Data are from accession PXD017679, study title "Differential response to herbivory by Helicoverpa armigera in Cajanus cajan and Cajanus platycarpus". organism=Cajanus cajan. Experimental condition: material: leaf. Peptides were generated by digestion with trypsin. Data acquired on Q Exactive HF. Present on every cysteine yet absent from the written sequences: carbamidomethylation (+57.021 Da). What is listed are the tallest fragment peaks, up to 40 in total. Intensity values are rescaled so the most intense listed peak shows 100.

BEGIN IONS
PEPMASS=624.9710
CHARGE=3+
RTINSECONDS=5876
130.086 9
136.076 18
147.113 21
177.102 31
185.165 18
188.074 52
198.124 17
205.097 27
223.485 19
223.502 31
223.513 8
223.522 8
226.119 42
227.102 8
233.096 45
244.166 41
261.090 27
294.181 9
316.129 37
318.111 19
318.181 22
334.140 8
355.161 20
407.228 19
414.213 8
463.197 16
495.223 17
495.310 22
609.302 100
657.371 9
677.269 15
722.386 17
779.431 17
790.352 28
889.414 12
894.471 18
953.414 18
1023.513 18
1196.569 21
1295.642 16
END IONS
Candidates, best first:
  MEGFIVNDFYHLYPK [almost certain]
Molecular formula: C90H125N19O23S
Matched intensity: 35%
Cleavages seen: 8 of 14
Measured neutral mass: 1871.891 Da
Residues the ladder does not order: M1-E2, F4-I5, N7-Y10, H11-L12
Ions assigned: {"y1-NH3": 130.086, "immonium Y": 136.076, "y1": 147.113, "a2": 233.096, "y2": 244.166, "b2": 261.090, "int(EGF-H2O)": 316.129, "b3": 318.111, "int(GFI)": 318.181, "int(EGF)": 334.140, "y3": 407.228, "int(YHL)": 414.213, "y5": 657.371, "y9": 1196.569, "y10": 1295.642}